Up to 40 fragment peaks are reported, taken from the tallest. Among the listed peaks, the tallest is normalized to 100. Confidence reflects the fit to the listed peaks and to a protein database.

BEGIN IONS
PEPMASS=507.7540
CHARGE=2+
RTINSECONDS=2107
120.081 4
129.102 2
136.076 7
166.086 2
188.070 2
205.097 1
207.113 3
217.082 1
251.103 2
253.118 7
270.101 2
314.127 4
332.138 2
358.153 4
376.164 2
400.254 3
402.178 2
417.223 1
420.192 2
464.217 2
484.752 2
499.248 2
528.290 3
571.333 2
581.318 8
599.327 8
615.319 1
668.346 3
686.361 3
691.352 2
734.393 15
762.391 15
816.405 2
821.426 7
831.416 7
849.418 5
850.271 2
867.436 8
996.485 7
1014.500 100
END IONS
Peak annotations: 120.081 -> imm. F; 136.076 -> imm. Y; 166.086 -> y1; 253.118 -> y2; 528.290 -> b4; 571.333 -> a5; 581.318 -> b5-H2O; 599.327 -> b5; 615.319 -> y5; 734.393 -> a6; 762.391 -> b6; 821.426 -> a7; 831.416 -> b7-H2O; 849.418 -> b7; 1014.500 -> parent
First choice: RENKAYSF
Confidence: confident
Modifications: none
Elemental formula: C45H67N13O14
Theoretical neutral mass: 1013.4930 Da
Matched intensity: 75%
Bonds covered: 5 of 7
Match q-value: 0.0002
Protein match: Stalled ribosome sensor GCN1 (GCN1, Q92616)
Position in protein: 794-801
Organism: Homo sapiens
Neutral mass: 1013.493 Da
Order not fixed by the main ion series: R1-N3

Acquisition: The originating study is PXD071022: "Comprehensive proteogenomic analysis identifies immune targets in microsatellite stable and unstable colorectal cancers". Derived from Homo sapiens. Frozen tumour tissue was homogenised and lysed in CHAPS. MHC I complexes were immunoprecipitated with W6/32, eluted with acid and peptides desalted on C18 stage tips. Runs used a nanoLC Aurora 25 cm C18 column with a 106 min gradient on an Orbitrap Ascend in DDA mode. Experimental condition: material: primary tumor tissue (large intestine); clinical group: colorectal adenocarcinoma; extract: HLA class I peptides (W6/32 immunoprecipitation). Was there a digestion step? No, the peptides were measured without protease treatment. Instrument: Orbitrap Ascend.